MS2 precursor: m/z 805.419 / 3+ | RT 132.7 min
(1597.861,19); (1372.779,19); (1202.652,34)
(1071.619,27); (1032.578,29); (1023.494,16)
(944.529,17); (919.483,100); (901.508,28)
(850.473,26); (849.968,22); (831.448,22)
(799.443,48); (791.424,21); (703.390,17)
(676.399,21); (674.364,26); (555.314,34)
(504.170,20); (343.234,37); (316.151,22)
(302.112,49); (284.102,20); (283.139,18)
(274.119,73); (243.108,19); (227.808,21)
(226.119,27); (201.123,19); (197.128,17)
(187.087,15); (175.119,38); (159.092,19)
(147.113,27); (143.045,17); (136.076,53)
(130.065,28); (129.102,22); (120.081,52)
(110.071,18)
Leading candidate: DWSDLVTPQGIMGIFAKPDPVK
Reliability: very high, 99%
Explained intensity: 59%
Cleavages seen: 11 of 21
Organism: Mus musculus
Order not shown by the fragments: D1-W2, S3-D4, L5-V6, P8-Q9, G10-I11, G13-I14, F15-K17, P18-D19, P20-V21
Ions assigned:
immonium F 120.081
y1-H2O 129.102
y1 147.113
immonium W 159.092
int(PV) 197.128
int(VT) 201.123
int(PQ) 226.119
a2 274.119
int(PQG) 283.139
b2-H2O 284.102
b2 302.112
int(SDL) 316.151
y3 343.234
b4 504.170
y5 555.314
y15 2+ 799.443
y16 2+ 849.968
y16 2+ M+1 850.473
y8 901.508
y10 1071.619
y11 1202.652
y13 1372.779
y15 1597.861

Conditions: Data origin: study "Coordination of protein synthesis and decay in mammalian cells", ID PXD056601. This sample is of Mus musculus origin. Protease: trypsin. Fragmentation was carried out by HCD, with Orbitrap Exploris 480 as the instrument.